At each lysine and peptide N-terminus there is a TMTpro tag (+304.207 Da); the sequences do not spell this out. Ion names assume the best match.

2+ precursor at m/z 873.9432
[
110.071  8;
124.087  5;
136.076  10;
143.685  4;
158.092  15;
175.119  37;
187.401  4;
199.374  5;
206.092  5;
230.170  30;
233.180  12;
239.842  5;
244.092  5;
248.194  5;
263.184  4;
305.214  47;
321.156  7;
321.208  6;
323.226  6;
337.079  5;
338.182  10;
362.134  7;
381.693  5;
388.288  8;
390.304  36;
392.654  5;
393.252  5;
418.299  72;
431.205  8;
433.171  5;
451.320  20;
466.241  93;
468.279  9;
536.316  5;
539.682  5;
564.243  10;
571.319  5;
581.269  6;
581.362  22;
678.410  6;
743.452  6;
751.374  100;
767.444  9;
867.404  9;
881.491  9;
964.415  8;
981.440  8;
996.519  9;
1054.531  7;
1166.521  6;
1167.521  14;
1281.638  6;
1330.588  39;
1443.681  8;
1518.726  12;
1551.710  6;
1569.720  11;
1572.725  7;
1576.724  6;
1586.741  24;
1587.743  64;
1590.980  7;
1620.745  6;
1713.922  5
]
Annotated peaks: 175.119 y1; 338.182 y2; 466.241 y3; 581.269 y4; 751.374 y6; 1166.521 y9; 418.299 b1; 581.362 b2; 767.444 b3; 881.491 b4; 996.519 b5; 1281.638 b8; 158.092 y1-NH3; 321.156 y2-NH3; 564.243 y4-NH3; 390.304 a1; 244.092 DQ internal; 136.076 imm Y; 305.214 tag ion
Sequence: IYWNDGLDQYR [0.99]
Modified residues: only the fixed ones | Chemical formula: C74[13C]7H116N18[15N]2O23 | Monoisotopic mass: 1745.8698 Da | Protein: Bifunctional 3'-phosphoadenosine 5'-phosphosulfate synthase 1 (Papss1, Q60967) | Protein's organism: Mus musculus | Measured neutral mass: 1745.872 Da

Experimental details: In terms of species, the sample is from Mus musculus. Sample details: strain: C57BL/6J; genotype: wild type; mixed in run: ages 6, 15, 24 and 30 months. Digestion enzyme: trypsin. Measured on Orbitrap Fusion Lumos.